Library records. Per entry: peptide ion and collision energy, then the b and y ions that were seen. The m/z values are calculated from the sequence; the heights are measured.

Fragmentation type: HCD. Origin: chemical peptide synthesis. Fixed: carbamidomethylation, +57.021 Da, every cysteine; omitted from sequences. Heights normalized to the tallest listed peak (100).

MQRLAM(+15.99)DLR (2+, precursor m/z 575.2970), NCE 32
175.119=9% y1;
260.106=2% b2;
288.203=100% y2;
416.207=2% b3;
431.699=1% b7^2;
529.292=1% b4;
621.302=1% y5;
734.387=1% y6;
862.391=32% b7;
975.475=2% b8

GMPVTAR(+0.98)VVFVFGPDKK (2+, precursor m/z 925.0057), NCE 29
275.208=35% y2;
286.122=31% b3;
385.190=19% b4;
486.238=16% b5;
487.287=21% y4;
544.309=59% y5;
557.275=24% b6;
691.377=44% y6;
732.914=28% y13^2;
790.446=21% y7;
830.975=94% y15^2;
937.514=52% y8;
1036.583=96% y9;
1135.651=100% y10;
1292.736=31% y11;
1363.773=17% y12;
1464.821=28% y13

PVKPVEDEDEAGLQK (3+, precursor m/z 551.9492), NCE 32
147.113=38% y1;
197.128=45% b2;
261.176=7% b5^2;
275.171=36% y2;
323.182=2% y6^2;
325.223=28% b3;
325.697=11% b6^2;
380.695=3% y7^2;
383.211=57% b7^2;
388.255=12% y3;
422.276=2% b4;
445.277=72% y4;
447.732=16% b8^2;
505.245=47% b9^2;
516.314=100% y5;
521.345=13% b5;
569.767=16% b10^2;
605.285=4% b11^2;
633.796=6% b12^2;
645.357=61% y6;
650.387=22% b6;
665.312=33% y12^2;
690.338=5% b13^2;
729.360=47% y13^2;
760.384=98% y7;
765.414=15% b7;
778.894=13% y14^2;
889.426=30% y8;
894.457=9% b8;
1004.453=37% y9;
1009.484=16% b9;
1133.496=17% y10;
1138.526=4% b10;
1209.563=2% b11;
1232.564=4% y11;
1266.585=12% b12;
1329.617=15% y12

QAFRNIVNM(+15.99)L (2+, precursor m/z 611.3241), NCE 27
132.102=25% y1;
200.103=10% b2;
279.137=57% y2;
393.180=75% y3;
415.238=5% b7^2;
472.259=31% b8^2;
492.249=9% y4;
503.272=6% b4;
545.777=57% b9^2;
547.295=8% y9^2;
605.333=10% y5;
617.315=12% b5;
730.399=40% b6;
829.468=100% b7;
943.511=39% b8;
1022.545=15% y8;
1090.546=10% b9;
1093.582=8% y9

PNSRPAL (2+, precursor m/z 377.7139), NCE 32
132.102=9% y1;
203.139=2% y2;
212.103=5% b2;
228.122=1% b4^2;
299.135=1% b3;
300.192=14% y3;
455.236=2% b4;
456.293=3% y4;
543.325=30% y5;
623.326=5% b6;
657.368=100% y6

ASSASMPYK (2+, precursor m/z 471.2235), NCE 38
147.113=43% y1;
159.076=24% b2;
246.108=12% b3;
310.176=25% y2;
407.229=100% y3;
538.269=12% y4;
625.301=17% y5;
696.339=15% y6;
783.371=14% y7;
870.403=4% y8

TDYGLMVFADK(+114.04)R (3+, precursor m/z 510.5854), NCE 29
175.119=7% y1;
209.132=2% y2^2;
217.082=23% b2;
375.698=16% y5^2;
380.145=2% b3;
417.257=39% y2;
425.233=2% y6^2;
437.167=7% b4;
490.753=3% y7^2;
532.284=30% y3;
547.295=3% y8^2;
550.251=20% b5;
575.805=1% y9^2;
603.321=67% y4;
681.291=16% b6;
750.389=100% y5;
780.360=6% b7;
849.458=31% y6;
980.498=12% y7;
1150.604=2% y9

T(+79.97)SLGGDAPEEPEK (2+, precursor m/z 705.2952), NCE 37
147.113=15% y1;
269.053=2% b2;
276.155=9% y2;
364.677=2% y6^2;
373.208=100% y3;
382.137=5% b3;
502.251=14% y4;
631.293=4% y5;
728.346=56% y6;
799.383=37% y7;
914.410=7% y8;
971.432=15% y9;
1028.453=70% y10;
1141.537=5% y11;
1228.569=7% y12

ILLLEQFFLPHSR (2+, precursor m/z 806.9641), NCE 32
175.119=5% y1;
227.175=88% b2;
262.151=7% y2;
340.259=46% b3;
399.210=4% y3;
453.344=5% b4;
496.263=100% y4;
516.275=1% y8^2;
580.796=2% y9^2;
582.386=3% b5;
609.347=28% y5;
637.338=4% y10^2;
693.880=4% y11^2;
710.445=2% b6;
750.422=2% y12^2;
756.415=40% y6;
857.513=4% b7;
903.484=42% y7;
1004.582=3% b8;
1031.542=42% y8;
1160.585=54% y9;
1273.669=32% y10;
1386.753=18% y11;
1499.837=1% y12

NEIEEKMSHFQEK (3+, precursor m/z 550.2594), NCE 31
147.113=22% y1;
244.093=48% b2;
276.155=8% y2;
344.674=3% y5^2;
357.177=8% b3;
372.182=4% b6^2;
388.190=5% y6^2;
404.214=7% y3;
453.711=5% y7^2;
517.758=16% y8^2;
551.282=16% y4;
582.279=25% y9^2;
646.801=39% y10^2;
688.341=9% y5;
703.343=100% y11^2;
751.833=5% b12^2;
767.864=17% y12^2;
775.373=21% y6;
906.414=19% y7;
1034.509=6% y8;
1163.551=5% y9